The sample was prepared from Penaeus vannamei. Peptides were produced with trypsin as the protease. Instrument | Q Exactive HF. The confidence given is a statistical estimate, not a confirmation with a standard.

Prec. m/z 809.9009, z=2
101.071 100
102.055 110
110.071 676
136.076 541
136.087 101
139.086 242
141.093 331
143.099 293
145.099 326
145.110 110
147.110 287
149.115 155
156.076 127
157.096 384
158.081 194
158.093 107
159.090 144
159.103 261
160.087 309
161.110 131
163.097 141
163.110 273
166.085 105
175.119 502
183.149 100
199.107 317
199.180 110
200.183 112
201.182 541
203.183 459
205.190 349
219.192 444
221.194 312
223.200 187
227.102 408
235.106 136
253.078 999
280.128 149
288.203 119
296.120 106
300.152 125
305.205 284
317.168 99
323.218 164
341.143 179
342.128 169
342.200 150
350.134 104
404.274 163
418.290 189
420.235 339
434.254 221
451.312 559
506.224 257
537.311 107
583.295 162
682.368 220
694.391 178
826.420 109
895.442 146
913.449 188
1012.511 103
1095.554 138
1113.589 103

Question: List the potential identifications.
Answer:
  [iTRAQ8plex]-DYVGSSVTPENF (high)

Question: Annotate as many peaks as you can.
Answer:
- 166.085: y1
- 280.128: y2
- 506.224: y4
- 420.235: b1
- 583.295: b2
- 682.368: b3
- 826.420: b5
- 913.449: b6
- 1012.511: b7
- 1113.589: b8
- 895.442: b6-H2O
- 1095.554: b8-H2O
- 102.055: imm(E)
- 136.076: imm(Y)

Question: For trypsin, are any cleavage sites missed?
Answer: It has none.

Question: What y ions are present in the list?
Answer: y1, y2 and y4.